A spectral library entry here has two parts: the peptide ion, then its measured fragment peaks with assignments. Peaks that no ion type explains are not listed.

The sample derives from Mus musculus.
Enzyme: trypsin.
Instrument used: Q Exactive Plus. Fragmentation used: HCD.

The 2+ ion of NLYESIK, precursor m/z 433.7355
84.045 10 imm E-18
84.081 15 imm K-17
86.097 100 imm L/I
87.056 9 a1
102.055 9 imm E
129.102 22 y1-18
130.086 10 y1-17
136.076 26 imm Y
147.113 19 y1
200.139 50 a2
228.134 6 b2
260.196 5 y2
347.228 11 y3
362.133 3 int. YES-18
380.145 6 int. YES
458.262 5 y4-18
476.271 9 y4
639.333 19 y5
Estimated probability: 0.99

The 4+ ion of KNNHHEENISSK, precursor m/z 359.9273
101.108 4 a1
102.055 10 imm E
110.072 23 imm H
129.103 66 y1-18
130.087 46 y1-17
147.077 5 int. SS-28
147.113 100 y1
175.072 4 int. SS
216.134 10 y2-18
226.119 5 b2-17
234.145 40 y2
243.146 1 b2
267.109 6 int. HE
275.125 2 int. HH
303.168 5 y3-18
307.645 2 b5-17(2+)
321.178 77 y3
340.158 1 b3-17
366.151 2 int. NNH
372.165 6 b6-17(2+)
380.678 4 b6(2+)
434.262 5 y4
436.194 1 b7-18(2+)
436.688 2 b7-17(2+)
445.202 9 b7(2+)
477.224 7 b4-17
493.221 3 b8-18(2+)
493.706 15 b8-17(2+)
494.248 8 b4
502.223 19 b8(2+)
510.194 6 int. HEEN
631.302 6 b5
Estimated probability: 0.99